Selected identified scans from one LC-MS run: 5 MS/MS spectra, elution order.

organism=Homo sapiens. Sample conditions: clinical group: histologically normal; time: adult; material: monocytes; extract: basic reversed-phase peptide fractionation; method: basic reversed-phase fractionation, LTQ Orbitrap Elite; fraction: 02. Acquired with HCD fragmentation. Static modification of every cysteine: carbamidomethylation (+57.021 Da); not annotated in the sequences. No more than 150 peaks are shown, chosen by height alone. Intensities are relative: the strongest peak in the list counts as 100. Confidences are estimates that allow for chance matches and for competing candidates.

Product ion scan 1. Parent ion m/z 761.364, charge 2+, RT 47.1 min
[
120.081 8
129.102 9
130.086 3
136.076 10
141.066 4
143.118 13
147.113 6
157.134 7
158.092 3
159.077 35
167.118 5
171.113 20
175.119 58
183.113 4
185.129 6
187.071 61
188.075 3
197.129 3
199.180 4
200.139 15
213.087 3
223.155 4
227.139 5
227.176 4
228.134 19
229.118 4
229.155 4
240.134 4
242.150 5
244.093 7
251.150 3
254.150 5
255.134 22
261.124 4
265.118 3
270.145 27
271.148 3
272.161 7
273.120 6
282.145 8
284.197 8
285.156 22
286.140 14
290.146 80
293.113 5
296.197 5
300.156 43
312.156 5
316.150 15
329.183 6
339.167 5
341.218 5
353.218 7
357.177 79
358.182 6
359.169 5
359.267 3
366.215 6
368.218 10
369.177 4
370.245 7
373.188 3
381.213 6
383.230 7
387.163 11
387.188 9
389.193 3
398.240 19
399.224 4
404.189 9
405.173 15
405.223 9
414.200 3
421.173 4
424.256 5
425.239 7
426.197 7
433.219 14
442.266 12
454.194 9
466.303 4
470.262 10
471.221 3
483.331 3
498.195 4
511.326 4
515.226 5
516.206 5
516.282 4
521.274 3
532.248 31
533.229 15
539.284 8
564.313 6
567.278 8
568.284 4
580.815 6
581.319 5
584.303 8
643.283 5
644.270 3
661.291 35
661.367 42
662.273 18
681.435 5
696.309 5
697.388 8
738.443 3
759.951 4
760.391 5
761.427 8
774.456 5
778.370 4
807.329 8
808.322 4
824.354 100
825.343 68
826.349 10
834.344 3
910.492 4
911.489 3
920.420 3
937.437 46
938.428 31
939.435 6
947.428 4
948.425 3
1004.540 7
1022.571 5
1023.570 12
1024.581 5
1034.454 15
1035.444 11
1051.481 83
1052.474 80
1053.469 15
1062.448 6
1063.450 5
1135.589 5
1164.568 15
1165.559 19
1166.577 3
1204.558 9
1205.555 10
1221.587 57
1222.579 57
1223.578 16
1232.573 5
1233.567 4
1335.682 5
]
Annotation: 136.076 = imm Y, 143.118 = int LG-CO, 157.134 = int AL-CO, 158.092 = y1-NH3, 159.077 = a2, 171.113 = int LG, 175.119 = y1, 185.129 = int AL, 187.071 = b2, 188.075 = b2 iso1, 200.139 = int LN-CO, 228.134 = int LN, 242.150 = int ALG, 265.118 = int YE-CO, 272.161 = a3, 273.120 = y2-NH3, 282.145 = b3-H2O, 284.197 = int LGL, 285.156 = int GLN, 290.146 = y2, 293.113 = int YE, 300.156 = b3, 329.183 = a4, 339.167 = b4-H2O, 341.218 = int LNI, 357.177 = b4, 358.182 = b4 iso1, 387.163 = y3-NH3, 398.240 = int LGLN, 404.189 = y3, 421.173 = int YEQ, 442.266 = a5, 470.262 = b5, 515.226 = y4-NH3, 532.248 = y4, 567.278 = b6-NH3, 568.284 = b6-NH3 iso1, 584.303 = b6, 643.283 = y5-H2O, 644.270 = y5-NH3, 661.291 = y5, 697.388 = b7, 807.329 = y6-NH3, 824.354 = y6, 920.420 = y7-NH3, 937.437 = y7, 1034.454 = y8-NH3, 1051.481 = y8, 1164.568 = y9, 1204.558 = y10-NH3, 1205.555 = y10-NH3 iso1, 1221.587 = y10
Shortlist:
1. DALGLNIYEQNDR selected as M+1 (prob. 90%)
Cleavages seen: 11 of 12
Stretches of unproven order: D1-A2

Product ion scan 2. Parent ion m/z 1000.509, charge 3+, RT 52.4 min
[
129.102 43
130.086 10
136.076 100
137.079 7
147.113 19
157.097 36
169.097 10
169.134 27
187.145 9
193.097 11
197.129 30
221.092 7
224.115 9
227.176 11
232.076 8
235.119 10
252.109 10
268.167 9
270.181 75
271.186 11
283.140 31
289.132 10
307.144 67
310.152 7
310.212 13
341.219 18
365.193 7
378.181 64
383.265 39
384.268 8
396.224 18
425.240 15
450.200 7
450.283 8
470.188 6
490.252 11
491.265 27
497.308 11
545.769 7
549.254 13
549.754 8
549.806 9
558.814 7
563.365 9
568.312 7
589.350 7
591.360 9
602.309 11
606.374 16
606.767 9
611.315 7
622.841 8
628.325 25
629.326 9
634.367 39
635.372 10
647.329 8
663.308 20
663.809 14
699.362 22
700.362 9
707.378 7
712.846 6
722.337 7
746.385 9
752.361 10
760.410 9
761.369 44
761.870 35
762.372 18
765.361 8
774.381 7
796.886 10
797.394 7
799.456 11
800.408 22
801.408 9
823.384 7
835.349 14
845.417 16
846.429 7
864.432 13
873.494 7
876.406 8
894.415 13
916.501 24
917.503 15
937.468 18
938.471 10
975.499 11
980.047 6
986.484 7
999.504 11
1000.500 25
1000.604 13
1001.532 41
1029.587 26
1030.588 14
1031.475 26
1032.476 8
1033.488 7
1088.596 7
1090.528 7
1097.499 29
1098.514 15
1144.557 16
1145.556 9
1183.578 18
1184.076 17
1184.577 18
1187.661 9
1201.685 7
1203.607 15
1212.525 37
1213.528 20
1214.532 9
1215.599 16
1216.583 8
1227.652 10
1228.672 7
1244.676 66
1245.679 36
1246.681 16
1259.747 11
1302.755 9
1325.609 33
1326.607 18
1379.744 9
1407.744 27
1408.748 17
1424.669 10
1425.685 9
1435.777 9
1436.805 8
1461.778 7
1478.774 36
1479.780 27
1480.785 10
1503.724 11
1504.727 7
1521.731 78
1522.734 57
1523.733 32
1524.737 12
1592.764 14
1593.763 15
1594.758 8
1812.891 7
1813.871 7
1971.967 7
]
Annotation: 129.102 = a1, 130.086 = y1-NH3, 136.076 = imm Y, 137.079 = imm Y iso1, 147.113 = y1, 157.097 = b1, 169.097 = int AP, 169.134 = int PV-CO, 193.097 = int GY-CO, 197.129 = int PV, 221.092 = int GY, 224.115 = int NH-CO, 227.176 = int IL, 232.076 = int AC, 235.119 = int HP, 252.109 = int NH, 268.167 = int APV, 270.181 = b2, 271.186 = b2 iso1, 283.140 = int PGQ, 289.132 = y2-H2O, 307.144 = y2, 310.152 = int HTA, 310.212 = int PVL, 341.219 = int ILN, 365.193 = int LNH, 378.181 = y3, 383.265 = b3, 384.268 = b3 iso1, 396.224 = int PGQI, 425.240 = int PVLD, 491.265 = y4, 497.308 = b4, 549.254 = y9^2, 549.754 = y9^2 iso1, 549.806 = b10-H2O^2, 558.814 = b10^2, 606.374 = a5, 606.767 = y10^2, 622.841 = b12^2, 628.325 = y5, 629.326 = y5 iso1, 634.367 = b5, 635.372 = b5 iso1, 663.308 = y11^2, 663.809 = y11^2 iso1, 699.362 = y6, 700.362 = y6 iso1, 712.846 = y12^2, 752.361 = y13-H2O^2, 761.369 = y13^2, 761.870 = y13^2 iso1, 762.372 = y13^2 iso2, 796.886 = y14^2, 797.394 = y14^2 iso1, 800.408 = y7, 801.408 = y7 iso1, 916.501 = b8, 917.503 = b8 iso1, 937.468 = y8, 938.471 = y8 iso1, 1000.500 = parent^3, 1029.587 = b9, 1030.588 = b9 iso1, 1097.499 = y9, 1183.578 = y22^2, 1184.076 = y22^2 iso1, 1184.577 = y22^2 iso2, 1187.661 = b11, 1212.525 = y10, 1213.528 = y10 iso1, 1214.532 = y10 iso2, 1227.652 = b12-NH3, 1244.676 = b12, 1245.679 = b12 iso1, 1246.681 = b12 iso2, 1325.609 = y11, 1326.607 = y11 iso1, 1379.744 = a13, 1407.744 = b13, 1408.748 = b13 iso1, 1424.669 = y12, 1478.774 = b14, 1479.780 = b14 iso1, 1480.785 = b14 iso2, 1503.724 = y13-H2O, 1504.727 = y13-H2O iso1, 1521.731 = y13, 1522.734 = y13 iso1, 1523.733 = y13 iso2, 1524.737 = y13 iso3, 1592.764 = y14, 1593.763 = y14 iso1, 1594.758 = y14 iso2
Shortlist:
1. (+43.01)-IILNHPGQISAGYAPVLDCHTAHIACK (prob. 99%)
Cleavages seen: 24 of 26
Stretches of unproven order: P6-Q8

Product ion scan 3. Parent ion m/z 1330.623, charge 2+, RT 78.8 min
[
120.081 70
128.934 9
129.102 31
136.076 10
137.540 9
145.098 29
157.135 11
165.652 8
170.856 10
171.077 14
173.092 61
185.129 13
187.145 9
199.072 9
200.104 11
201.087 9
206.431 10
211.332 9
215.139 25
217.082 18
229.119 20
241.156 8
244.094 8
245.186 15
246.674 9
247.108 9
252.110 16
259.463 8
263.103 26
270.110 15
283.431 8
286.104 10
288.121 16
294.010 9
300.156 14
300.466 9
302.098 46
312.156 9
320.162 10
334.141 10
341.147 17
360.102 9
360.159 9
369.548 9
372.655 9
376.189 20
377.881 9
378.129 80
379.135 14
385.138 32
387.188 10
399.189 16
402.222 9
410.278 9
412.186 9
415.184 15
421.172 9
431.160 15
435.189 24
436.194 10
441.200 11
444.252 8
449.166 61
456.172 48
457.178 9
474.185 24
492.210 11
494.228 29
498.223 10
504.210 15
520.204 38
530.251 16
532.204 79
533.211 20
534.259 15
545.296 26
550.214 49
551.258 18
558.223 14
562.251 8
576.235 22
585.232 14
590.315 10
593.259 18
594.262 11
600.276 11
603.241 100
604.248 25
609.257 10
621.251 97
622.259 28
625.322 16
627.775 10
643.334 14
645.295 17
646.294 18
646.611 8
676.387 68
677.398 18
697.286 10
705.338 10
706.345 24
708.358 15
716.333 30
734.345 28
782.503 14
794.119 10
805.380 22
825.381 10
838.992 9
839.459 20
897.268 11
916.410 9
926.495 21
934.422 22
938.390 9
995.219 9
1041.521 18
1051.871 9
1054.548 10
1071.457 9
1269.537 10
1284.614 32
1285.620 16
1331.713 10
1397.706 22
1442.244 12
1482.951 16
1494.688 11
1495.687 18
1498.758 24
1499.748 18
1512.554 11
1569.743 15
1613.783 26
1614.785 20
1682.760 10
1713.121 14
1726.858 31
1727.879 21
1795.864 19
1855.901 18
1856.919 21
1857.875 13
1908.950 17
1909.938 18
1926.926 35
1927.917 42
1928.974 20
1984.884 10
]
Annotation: 120.081 = imm F, 136.076 = imm Y, 145.098 = a2, 157.135 = int AI-CO, 173.092 = b2, 185.129 = int AI, 187.145 = int TL-CO, 199.072 = int DT-H2O, 201.087 = int AE, 215.139 = int TL, 217.082 = int DT, 229.119 = int LD, 244.094 = int NE, 245.186 = y2, 263.103 = int FD, 300.156 = int DAI, 320.162 = b3, 334.141 = int AFD, 415.184 = int DDAI, 435.189 = b4, 436.194 = b4 iso1, 494.228 = int DSYK, 532.204 = b5-H2O, 533.211 = b5-H2O iso1, 550.214 = b5, 593.259 = a6, 594.262 = a6 iso1, 603.241 = b6-H2O, 604.248 = b6-H2O iso1, 621.251 = b6, 622.259 = b6 iso1, 676.387 = y6, 706.345 = a7, 716.333 = b7-H2O, 734.345 = b7, 805.380 = b8, 839.459 = y7, 916.410 = b9-H2O, 926.495 = y8, 934.422 = b9, 1041.521 = y9, 1284.614 = y11, 1285.620 = y11 iso1, 1397.706 = y12, 1498.758 = y13, 1613.783 = y14, 1614.785 = y14 iso1, 1726.858 = y15, 1855.901 = y16, 1856.919 = y16 iso1, 1908.950 = y17-H2O, 1909.938 = y17-H2O iso1, 1926.926 = y17, 1927.917 = y17 iso1, 1984.884 = b18
Shortlist:
1. TAFDDAIAELDTLNEDSYKDSTLI (prob. 99%)
Cleavages seen: 17 of 23
Stretches of unproven order: T1-A2, N14-E15, K19-T22

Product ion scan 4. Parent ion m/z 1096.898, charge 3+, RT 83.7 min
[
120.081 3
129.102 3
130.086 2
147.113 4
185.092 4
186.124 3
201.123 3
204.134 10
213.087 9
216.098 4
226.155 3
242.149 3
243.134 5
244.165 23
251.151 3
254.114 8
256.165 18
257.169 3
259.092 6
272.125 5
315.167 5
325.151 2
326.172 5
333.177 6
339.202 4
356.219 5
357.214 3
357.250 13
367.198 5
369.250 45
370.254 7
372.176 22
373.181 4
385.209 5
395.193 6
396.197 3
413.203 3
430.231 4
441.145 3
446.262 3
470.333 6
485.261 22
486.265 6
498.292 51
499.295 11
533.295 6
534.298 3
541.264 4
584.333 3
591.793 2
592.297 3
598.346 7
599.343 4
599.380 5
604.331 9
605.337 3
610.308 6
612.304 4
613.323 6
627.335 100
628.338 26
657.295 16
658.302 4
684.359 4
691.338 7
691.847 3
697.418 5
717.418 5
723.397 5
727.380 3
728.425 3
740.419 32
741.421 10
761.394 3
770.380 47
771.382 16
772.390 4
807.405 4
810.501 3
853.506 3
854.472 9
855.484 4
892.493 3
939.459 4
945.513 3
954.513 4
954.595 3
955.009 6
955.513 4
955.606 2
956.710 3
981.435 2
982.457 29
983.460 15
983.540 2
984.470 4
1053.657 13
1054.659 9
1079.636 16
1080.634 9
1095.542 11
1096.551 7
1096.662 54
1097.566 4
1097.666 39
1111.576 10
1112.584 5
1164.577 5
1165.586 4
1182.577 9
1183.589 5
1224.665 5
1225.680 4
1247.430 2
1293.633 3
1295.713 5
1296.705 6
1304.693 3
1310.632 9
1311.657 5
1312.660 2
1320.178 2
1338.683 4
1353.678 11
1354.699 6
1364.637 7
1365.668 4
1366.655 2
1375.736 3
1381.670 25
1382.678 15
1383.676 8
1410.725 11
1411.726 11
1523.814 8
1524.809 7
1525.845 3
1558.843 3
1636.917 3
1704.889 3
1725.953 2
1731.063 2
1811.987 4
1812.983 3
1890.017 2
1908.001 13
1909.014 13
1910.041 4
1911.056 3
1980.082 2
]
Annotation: 129.102 = y1-H2O, 130.086 = y1-NH3, 147.113 = y1, 186.124 = a2, 204.134 = y2, 254.114 = int PSS-H2O, 272.125 = int PSS, 315.167 = y3-H2O, 326.172 = int DIP, 333.177 = y3, 385.209 = int PSSL, 413.203 = int PDLS, 446.262 = y4, 498.292 = int PSSLL, 499.295 = int PSSLL iso1, 533.295 = y5, 534.298 = y5 iso1, 541.264 = int PDLSQ, 591.793 = b11^2, 592.297 = b11^2 iso1, 604.331 = y6, 605.337 = y6 iso1, 612.304 = int PDLSQA, 613.323 = int PSSLLD, 657.295 = b6, 658.302 = b6 iso1, 691.338 = b13^2, 717.418 = y7, 770.380 = b7, 771.382 = b7 iso1, 772.390 = b7 iso2, 854.472 = y8, 945.513 = y18-H2O^2, 954.513 = y18^2, 955.009 = y18^2 iso1, 955.513 = y18^2 iso2, 982.457 = b9, 983.460 = b9 iso1, 984.470 = b9 iso2, 1111.576 = y10, 1112.584 = y10 iso1, 1164.577 = b11-H2O, 1165.586 = b11-H2O iso1, 1182.577 = b11, 1183.589 = b11 iso1, 1224.665 = y11, 1295.713 = y12, 1310.632 = b12, 1353.678 = a13, 1364.637 = b13-NH3, 1381.670 = b13, 1382.678 = b13 iso1, 1383.676 = b13 iso2, 1410.725 = y13, 1411.726 = y13 iso1, 1523.814 = y14, 1524.809 = y14 iso1, 1636.917 = y15, 1890.017 = y18-H2O, 1908.001 = y18, 1909.014 = y18 iso1
Shortlist:
1. (+43.01)-GIDRGDIPDLSQAPSSLLDALEQHLASLEGK (prob. 99%)
Cleavages seen: 20 of 30
Stretches of unproven order: G1-D6, P8-D9, L10-S11, P14-S16, E22-Q23

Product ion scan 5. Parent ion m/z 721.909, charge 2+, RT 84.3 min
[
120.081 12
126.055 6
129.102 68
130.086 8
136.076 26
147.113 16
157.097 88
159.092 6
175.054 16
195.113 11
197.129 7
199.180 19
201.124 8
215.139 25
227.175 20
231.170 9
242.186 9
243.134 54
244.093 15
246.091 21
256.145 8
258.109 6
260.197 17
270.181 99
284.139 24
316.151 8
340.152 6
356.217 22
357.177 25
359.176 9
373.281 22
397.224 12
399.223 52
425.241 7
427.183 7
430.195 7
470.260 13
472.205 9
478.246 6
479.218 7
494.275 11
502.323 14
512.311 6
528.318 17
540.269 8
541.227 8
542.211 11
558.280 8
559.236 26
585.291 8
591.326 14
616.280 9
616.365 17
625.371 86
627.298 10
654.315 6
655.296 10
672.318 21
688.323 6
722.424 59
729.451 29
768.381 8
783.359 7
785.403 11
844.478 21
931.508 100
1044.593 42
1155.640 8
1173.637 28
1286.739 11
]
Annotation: 129.102 = a1, 130.086 = y1-NH3, 147.113 = y1, 157.097 = b1, 199.180 = int LL-CO, 201.124 = int IS, 215.139 = int LE-CO, 227.175 = int LL, 242.186 = a2, 243.134 = int LE, 244.093 = int NE, 260.197 = y2, 270.181 = b2, 316.151 = int ISD, 356.217 = int LEI, 357.177 = int LNE, 373.281 = y3, 399.223 = b3, 430.195 = int SDLN, 470.260 = int LNEL, 472.205 = int DLNE, 502.323 = y4, 512.311 = b4, 616.365 = y5, 729.451 = y6, 844.478 = y7, 931.508 = y8, 1044.593 = y9, 1173.637 = y10
Shortlist:
1. (+43.01)-LLEISDLNELLK (prob. 99%)
Cleavages seen: 11 of 11
Stretches of unproven order: none